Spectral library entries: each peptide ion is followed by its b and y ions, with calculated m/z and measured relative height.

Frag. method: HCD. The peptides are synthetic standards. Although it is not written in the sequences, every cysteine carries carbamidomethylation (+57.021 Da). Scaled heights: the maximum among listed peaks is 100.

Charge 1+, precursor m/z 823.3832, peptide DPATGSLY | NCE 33
(182.081) 8 "y1"
(213.087) 51 "b2"
(284.124) 100 "b3"
(295.165) 21 "y2"
(382.197) 2 "y3"
(385.172) 73 "b4"
(442.193) 43 "b5"
(529.225) 73 "b6"
(540.266) 9 "y5"
(642.309) 27 "b7"
(708.356) 6 "y7"

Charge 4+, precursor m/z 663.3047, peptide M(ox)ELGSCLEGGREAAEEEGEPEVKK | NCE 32
(147.113) 10 "y1"
(275.208) 18 "y2"
(277.085) 43 "b2"
(300.689) 36 "y5++"
(374.276) 15 "y3"
(390.169) 41 "b3"
(393.721) 7 "y7++"
(447.191) 5 "b4"
(458.243) 5 "y8++"
(503.319) 4 "y4"
(522.764) 3 "y9++"
(534.223) 3 "b5"
(572.280) 4 "y16+++"
(587.285) 3 "y10++"
(600.372) 100 "y5"
(615.294) 5 "y17+++"
(622.804) 1 "y11++"
(652.988) 4 "y18+++"
(658.322) 2 "y12++"
(668.287) 3 "b12++"
(694.253) 10 "b6"
(703.806) 9 "b13++"
(706.332) 7 "y19+++"
(735.343) 9 "y20+++"
(739.324) 11 "b14++"
(754.350) 15 "y21+++"
(786.436) 52 "y7"
(792.045) 14 "y22+++"
(803.845) 11 "b15++"
(807.338) 4 "b7"
(829.405) 6 "y15++"
(857.916) 41 "y16++"
(868.367) 8 "b16++"
(915.478) 22 "y8"
(922.437) 44 "y17++"
(932.888) 1 "b17++"
(936.380) 3 "b8"
(961.399) 4 "b18++"
(978.979) 21 "y18++"
(1025.920) 1 "b19++"
(1044.521) 12 "y9"
(1058.994) 7 "y19++"
(1102.510) 3 "y20++"
(1131.021) 7 "y21++"
(1173.563) 4 "y10"
(1406.604) 1 "b13"

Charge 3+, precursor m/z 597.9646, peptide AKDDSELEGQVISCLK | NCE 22
(147.113) 5 "y1"
(200.139) 3 "b2"
(260.197) 2 "y2"
(310.675) 9 "y5++"
(360.210) 10 "y6++"
(380.180) 3 "b7++"
(420.228) 6 "y3"
(424.239) 5 "y7++"
(430.193) 2 "b4"
(444.701) 10 "b8++"
(452.750) 6 "y8++"
(473.212) 6 "b9++"
(507.260) 40 "y4"
(517.271) 3 "y9++"
(537.241) 30 "b10++"
(573.813) 2 "y10++"
(586.775) 35 "b11++"
(620.344) 100 "y5"
(643.317) 5 "b12++"
(646.268) 14 "b6"
(686.833) 2 "b13++"
(719.412) 44 "y6"
(759.352) 18 "b7"
(823.391) 1 "b15++"
(847.471) 5 "y7"
(888.395) 20 "b8"
(904.492) 12 "y8"
(945.416) 6 "b9"
(1033.535) 3 "y9"
(1073.475) 20 "b10"
(1172.543) 7 "b11"

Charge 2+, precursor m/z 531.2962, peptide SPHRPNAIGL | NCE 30
(132.102) 13 "y1"
(185.092) 13 "b2"
(189.123) 36 "y2"
(302.207) 6 "y3"
(322.151) 6 "b3"
(380.696) 100 "b7++"
(437.238) 53 "b8++"
(439.254) 87 "y8++"
(465.749) 29 "b9++"
(478.252) 17 "b4"
(487.780) 24 "y9++"
(584.340) 11 "y6"
(740.441) 19 "y7"
(760.385) 58 "b7"
(873.469) 27 "b8"
(877.500) 31 "y8"
(930.490) 12 "b9"

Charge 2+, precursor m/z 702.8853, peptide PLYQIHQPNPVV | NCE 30
(211.144) 26 "b2"
(314.207) 39 "y3"
(374.207) 8 "b3"
(440.737) 16 "b7++"
(502.266) 11 "b4"
(525.303) 10 "y5"
(546.285) 100 "b9++"
(594.812) 56 "b10++"
(615.350) 9 "b5"
(644.346) 12 "b11++"
(752.409) 12 "b6"
(790.421) 7 "y7"
(880.468) 34 "b7"
(903.505) 4 "y8"
(1091.563) 49 "b9"
(1194.627) 11 "y10"

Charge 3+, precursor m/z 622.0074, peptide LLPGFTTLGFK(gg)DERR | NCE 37
(166.114) 2 "y2++"
(175.119) 20 "y1"
(227.175) 9 "b2"
(230.635) 5 "y3++"
(331.220) 8 "y2"
(460.263) 9 "y3"
(482.752) 2 "y6++"
(511.262) 8 "y7++"
(567.804) 10 "y8++"
(575.290) 2 "y4"
(618.328) 19 "y9++"
(668.852) 34 "y10++"
(742.386) 33 "y11++"
(770.897) 100 "y12++"
(819.423) 71 "y13++"
(1021.517) 3 "y7"

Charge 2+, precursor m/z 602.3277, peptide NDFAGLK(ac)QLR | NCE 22
(175.119) 12 "y1"
(230.077) 38 "b2"
(288.203) 9 "y2"
(377.146) 65 "b3"
(378.740) 3 "y6++"
(414.259) 5 "y7++"
(416.262) 20 "y3"
(448.183) 35 "b4"
(487.793) 40 "y8++"
(505.204) 6 "b5"
(545.306) 6 "y9++"
(586.367) 41 "y4"
(618.288) 12 "b6"
(699.451) 13 "y5"
(756.473) 100 "y6"
(788.394) 6 "b7"
(827.510) 74 "y7"
(916.452) 3 "b8"
(974.578) 27 "y8"
(1029.536) 5 "b9"
(1089.605) 1 "y9"

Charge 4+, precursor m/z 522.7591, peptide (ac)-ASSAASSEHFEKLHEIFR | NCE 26
(201.087) 8 "b2"
(288.119) 3 "b3"
(351.190) 4 "y5++"
(359.156) 3 "b4"
(407.732) 2 "y6++"
(435.271) 2 "y3"
(452.579) 3 "y10+++"
(471.780) 2 "y7++"
(524.604) 7 "y12+++"
(536.301) 1 "y8++"
(553.614) 30 "y13+++"
(564.314) 5 "y4"
(577.293) 83 "y14+++"
(600.972) 100 "y15+++"
(609.835) 6 "y9++"
(629.983) 55 "y16+++"
(658.994) 68 "y17+++"
(678.365) 6 "y10++"
(701.373) 3 "y5"
(742.886) 2 "y11++"
(786.402) 5 "y12++"
(814.457) 1 "y6"
(829.918) 12 "y13++"
(865.436) 8 "y14++"
(900.955) 4 "y15++"

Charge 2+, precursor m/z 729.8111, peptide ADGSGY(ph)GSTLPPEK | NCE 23
(147.113) 3 "y1"
(187.071) 3 "b2"
(244.093) 2 "b3"
(331.125) 4 "b4"
(373.208) 8 "y3"
(470.261) 100 "y4"
(564.752) 3 "y10++"
(583.345) 4 "y5"
(608.268) 8 "y11++"
(631.176) 5 "b6"
(636.779) 15 "y12++"
(684.393) 3 "y6"
(694.292) 5 "y13++"
(771.425) 2 "y7"
(828.446) 16 "y8"
(876.277) 3 "b9"
(989.361) 20 "b10"
(1071.476) 8 "y9"
(1086.414) 1 "b11"
(1128.497) 16 "y10"
(1215.529) 1 "y11"
(1272.551) 1 "y12"

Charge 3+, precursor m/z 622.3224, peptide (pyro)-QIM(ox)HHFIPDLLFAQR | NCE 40
(175.119) 30 "y1"
(303.178) 10 "y2"
(323.642) 11 "b5++"
(372.159) 4 "b3"
(374.215) 35 "y3"
(397.176) 15 "b6++"
(453.718) 5 "b7++"
(480.269) 5 "y8++"
(509.218) 23 "b4"
(521.283) 100 "y4"
(559.758) 9 "b9++"
(634.367) 52 "y5"
(646.277) 76 "b5"
(747.451) 43 "y6"
(793.345) 43 "b6"
(862.478) 30 "y7"
(906.429) 19 "b7"
(959.531) 46 "y8"
(1118.509) 8 "b9"
(1231.593) 1 "b10"

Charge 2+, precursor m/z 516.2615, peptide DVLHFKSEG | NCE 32
(205.082) 4 "y2"
(215.103) 83 "b2"
(292.114) 8 "y3"
(328.187) 7 "b3"
(352.672) 100 "y6++"
(409.214) 70 "y7++"
(414.224) 12 "b7++"
(420.209) 44 "y4"
(458.748) 9 "y8++"
(465.246) 45 "b4"
(478.745) 10 "b8++"
(567.277) 76 "y5"
(612.314) 18 "b5"
(704.336) 98 "y6"
(740.409) 12 "b6"
(817.420) 39 "y7"
(827.441) 3 "b7"

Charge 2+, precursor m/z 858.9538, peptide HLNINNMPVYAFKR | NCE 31
(175.119) 23 "y1"
(251.150) 100 "b2"
(303.214) 5 "y2"
(365.193) 24 "b3"
(450.282) 19 "y3"
(478.277) 18 "b4"
(521.319) 7 "y4"
(592.320) 9 "b5"
(620.319) 2 "y10++"
(684.383) 7 "y5"
(706.363) 8 "b6"
(733.882) 6 "y12++"
(790.424) 8 "y13++"
(837.404) 17 "b7"
(880.504) 61 "y7"
(1011.544) 15 "y8"
(1125.587) 17 "y9"
(1196.588) 4 "b10"
(1239.630) 44 "y10"
(1267.625) 3 "b11"
(1352.714) 22 "y11"
(1414.694) 2 "b12"
(1466.757) 72 "y12"
(1542.789) 3 "b13"
(1579.841) 8 "y13"

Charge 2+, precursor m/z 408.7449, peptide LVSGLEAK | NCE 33
(147.113) 19 "y1"
(213.160) 19 "b2"
(218.150) 43 "y2"
(347.193) 13 "y3"
(357.213) 1 "b4"
(460.277) 5 "y4"
(517.298) 12 "y5"
(604.330) 100 "y6"
(703.398) 19 "y7"